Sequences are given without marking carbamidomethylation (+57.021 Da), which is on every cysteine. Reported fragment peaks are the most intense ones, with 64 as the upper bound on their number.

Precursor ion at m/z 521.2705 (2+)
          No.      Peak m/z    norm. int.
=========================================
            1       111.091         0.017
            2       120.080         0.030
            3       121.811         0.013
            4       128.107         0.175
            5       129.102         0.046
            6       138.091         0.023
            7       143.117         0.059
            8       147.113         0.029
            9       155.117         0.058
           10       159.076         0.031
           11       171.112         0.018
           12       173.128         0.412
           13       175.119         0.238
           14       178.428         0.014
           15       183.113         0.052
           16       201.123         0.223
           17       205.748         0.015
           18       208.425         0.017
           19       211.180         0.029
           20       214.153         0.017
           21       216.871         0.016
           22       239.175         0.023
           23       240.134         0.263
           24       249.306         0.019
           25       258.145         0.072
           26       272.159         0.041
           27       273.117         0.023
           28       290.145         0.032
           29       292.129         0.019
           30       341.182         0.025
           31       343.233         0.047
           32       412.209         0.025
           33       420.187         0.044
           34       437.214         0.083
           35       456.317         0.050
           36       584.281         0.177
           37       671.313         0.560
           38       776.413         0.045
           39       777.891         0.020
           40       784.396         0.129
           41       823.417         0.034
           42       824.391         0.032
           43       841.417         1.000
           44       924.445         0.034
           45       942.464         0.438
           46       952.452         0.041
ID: VTGLSFFDR (0.99)
PTMs: none
Molecular formula: C48H72N12O14
Calculated monoisotopic mass: 1040.5291 Da
Error: -2.5 ppm
Matched intensity: 83%
Bond coverage: 8 of 8
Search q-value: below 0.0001
Measured neutral mass: 1040.526 Da
Residues whose order the peaks leave open: none
Peaks accounted for:
| m/z | ion |
|---|---|
| 120.080 | imm F |
| 143.117 | internal GL-CO |
| 159.076 | internal TG |
| 171.112 | internal GL |
| 173.128 | a_2 |
| 175.119 | y_1 |
| 183.113 | b_2-H2O |
| 201.123 | b_2 |
| 240.134 | b_3-H2O |
| 258.145 | b_3 |
| 272.159 | internal TGL |
| 273.117 | y_2-NH3 |
| 290.145 | y_2 |
| 412.209 | y_7-H2O²⁺ |
| 420.187 | y_3-NH3 |
| 437.214 | y_3 |
| 584.281 | y_4 |
| 671.313 | y_5 |
| 784.396 | y_6 |
| 824.391 | y_7-NH3 |
| 841.417 | y_7 |
| 942.464 | y_8 |

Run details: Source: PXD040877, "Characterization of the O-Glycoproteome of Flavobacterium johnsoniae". Sample source (organism): Flavobacterium johnsoniae UW101. Digestion enzyme: trypsin. These spectra were measured on Orbitrap Fusion Lumos.